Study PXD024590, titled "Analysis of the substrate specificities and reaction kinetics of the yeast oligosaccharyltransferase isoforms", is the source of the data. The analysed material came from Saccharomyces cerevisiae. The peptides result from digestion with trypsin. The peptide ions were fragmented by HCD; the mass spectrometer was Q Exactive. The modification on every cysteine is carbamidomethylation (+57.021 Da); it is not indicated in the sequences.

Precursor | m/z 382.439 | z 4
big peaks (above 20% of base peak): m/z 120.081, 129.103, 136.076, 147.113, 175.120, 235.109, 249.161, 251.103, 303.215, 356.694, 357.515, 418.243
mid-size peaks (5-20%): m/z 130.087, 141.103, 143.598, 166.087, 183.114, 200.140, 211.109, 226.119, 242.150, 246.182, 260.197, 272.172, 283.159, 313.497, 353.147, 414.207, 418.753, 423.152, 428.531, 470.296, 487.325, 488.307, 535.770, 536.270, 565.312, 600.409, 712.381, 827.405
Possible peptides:
1. NLNDDKDFFDKR | highly likely, 90%
PTMs: none | Theoretical neutral mass: 1525.7161 Da | Share of listed intensity explained: 49% | Bonds covered: 7 of 11 | Protein's organism: Saccharomyces cerevisiae | Neutral mass: 1525.727 Da | Residues whose order the peaks leave open: N1-D4, D5-K6
Identified fragments:
mz,ion
120.081,immonium F
143.598,y2-NH3++
175.120,y1
200.140,a2
211.109,b2-NH3
283.159,y4++
303.215,y2
356.694,y5++
357.515,y8+++
414.207,y6++
418.243,y3
535.770,y8++
536.270,y8++ isotope
565.312,y4
712.381,y5
827.405,y6